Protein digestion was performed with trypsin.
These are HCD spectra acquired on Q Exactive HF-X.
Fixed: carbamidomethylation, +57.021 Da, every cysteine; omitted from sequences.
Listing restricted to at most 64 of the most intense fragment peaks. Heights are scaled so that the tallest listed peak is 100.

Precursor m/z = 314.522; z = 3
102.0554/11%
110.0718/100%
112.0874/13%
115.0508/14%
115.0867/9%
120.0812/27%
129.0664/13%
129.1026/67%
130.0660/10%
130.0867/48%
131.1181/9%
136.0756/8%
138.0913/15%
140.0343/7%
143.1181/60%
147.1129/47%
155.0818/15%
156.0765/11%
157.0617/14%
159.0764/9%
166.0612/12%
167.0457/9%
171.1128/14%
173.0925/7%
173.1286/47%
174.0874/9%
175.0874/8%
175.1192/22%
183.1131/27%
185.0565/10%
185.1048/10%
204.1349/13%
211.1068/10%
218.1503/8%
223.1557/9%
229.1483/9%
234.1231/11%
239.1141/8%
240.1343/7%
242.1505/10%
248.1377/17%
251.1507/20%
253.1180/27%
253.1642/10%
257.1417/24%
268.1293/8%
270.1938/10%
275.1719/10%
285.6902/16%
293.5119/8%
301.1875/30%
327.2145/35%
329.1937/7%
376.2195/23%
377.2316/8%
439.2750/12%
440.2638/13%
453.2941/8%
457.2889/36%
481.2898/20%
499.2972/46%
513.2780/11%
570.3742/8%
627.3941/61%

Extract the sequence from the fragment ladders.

Given a precursor m/z of 314.522 and a charge of 3+, the neutral mass equals 940.544 Da.

Start at 19.018 (water plus a proton) and follow the y series from the C-terminus:
y1 147.1129: +128.0951 = K
y2 204.1349: +57.0220 = G
y3 301.1875: +97.0526 = P
y4 457.2889: +156.1014 = R
y5 570.3742: +113.0853 = L/I
y6 627.3941: +57.0199 = G
Last y ion to MH+: 314.16 = a gap that could be K + W, or Q + W

Together the steps give [gap 314.16]GLRPGK, with each open stretch written as its mass. Each L may be isoleucine.

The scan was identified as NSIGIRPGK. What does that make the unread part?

314.16 Da is NSI, whose residues add up to 314.159.
Whole peptide: calculated 940.545 Da, measured 940.544.

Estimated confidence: confident, 99%
Fragment matches:
m/z 112.0874: imm. R-NH3
m/z 129.1026: y1-H2O
m/z 130.0867: y1-NH3
m/z 147.1129: y1
m/z 174.0874: a2
m/z 185.0565: b2-NH3
m/z 204.1349: y2
m/z 229.1483: y4++
m/z 285.6902: y5++
m/z 301.1875: y3
m/z 327.2145: internal-GIR
m/z 439.2750: y4-H2O
m/z 440.2638: y4-NH3
m/z 457.2889: y4
m/z 570.3742: y5
m/z 627.3941: y6